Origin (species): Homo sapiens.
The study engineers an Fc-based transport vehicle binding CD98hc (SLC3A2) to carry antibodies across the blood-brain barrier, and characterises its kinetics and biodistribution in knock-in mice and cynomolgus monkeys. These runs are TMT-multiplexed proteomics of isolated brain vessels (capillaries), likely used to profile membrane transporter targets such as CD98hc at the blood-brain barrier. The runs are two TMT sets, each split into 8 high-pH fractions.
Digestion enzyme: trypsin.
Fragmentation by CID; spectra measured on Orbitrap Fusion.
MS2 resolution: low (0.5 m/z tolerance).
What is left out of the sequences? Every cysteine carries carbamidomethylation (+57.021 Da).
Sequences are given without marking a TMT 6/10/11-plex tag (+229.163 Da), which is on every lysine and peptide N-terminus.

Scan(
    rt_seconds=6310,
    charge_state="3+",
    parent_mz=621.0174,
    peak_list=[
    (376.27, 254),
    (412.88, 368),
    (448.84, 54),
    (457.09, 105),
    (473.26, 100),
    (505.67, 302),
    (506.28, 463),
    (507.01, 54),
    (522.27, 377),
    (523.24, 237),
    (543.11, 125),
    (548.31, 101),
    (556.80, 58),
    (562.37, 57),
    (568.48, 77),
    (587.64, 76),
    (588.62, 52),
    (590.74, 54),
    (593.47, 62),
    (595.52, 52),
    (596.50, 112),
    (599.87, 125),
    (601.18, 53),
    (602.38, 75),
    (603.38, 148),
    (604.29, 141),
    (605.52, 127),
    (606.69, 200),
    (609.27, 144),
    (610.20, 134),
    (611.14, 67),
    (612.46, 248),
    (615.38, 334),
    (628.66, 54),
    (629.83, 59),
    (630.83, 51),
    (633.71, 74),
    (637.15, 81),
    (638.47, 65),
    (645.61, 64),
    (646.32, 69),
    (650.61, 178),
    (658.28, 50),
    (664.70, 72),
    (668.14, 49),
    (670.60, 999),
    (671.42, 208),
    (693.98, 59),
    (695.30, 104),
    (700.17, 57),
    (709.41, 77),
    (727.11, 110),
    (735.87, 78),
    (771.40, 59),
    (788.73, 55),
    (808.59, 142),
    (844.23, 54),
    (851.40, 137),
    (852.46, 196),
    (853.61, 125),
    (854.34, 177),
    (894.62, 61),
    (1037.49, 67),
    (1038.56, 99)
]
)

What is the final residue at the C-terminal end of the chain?
R = arginine.

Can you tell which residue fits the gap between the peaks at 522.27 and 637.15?
The interval measures 114.88 and matches aspartate (D), residue mass 115.03.

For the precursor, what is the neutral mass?
The calculation (m/z − 1.00728) × 3 returns 1860.030 Da.

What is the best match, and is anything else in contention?
* LRPIDADTIDIYAR	almost certain

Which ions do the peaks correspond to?
b5 2+ at 412.88; b7 2+ at 506.28; y4 at 522.27; b3 at 596.50; precursor-H2O 3+ at 615.38; y5 at 637.15; b10 2+ at 670.60; b4 at 709.41; b11 2+ at 727.11; b12 2+ at 808.59; y7 at 851.40; y9 at 1037.49

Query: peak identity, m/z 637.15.
What appears at m/z 637.15 is y5, namely the last 5 residues (DIYAR), charge 1+.

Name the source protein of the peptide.
Gamma-aminobutyric acid receptor subunit delta (GABRD, O14764), residues 419 to 432.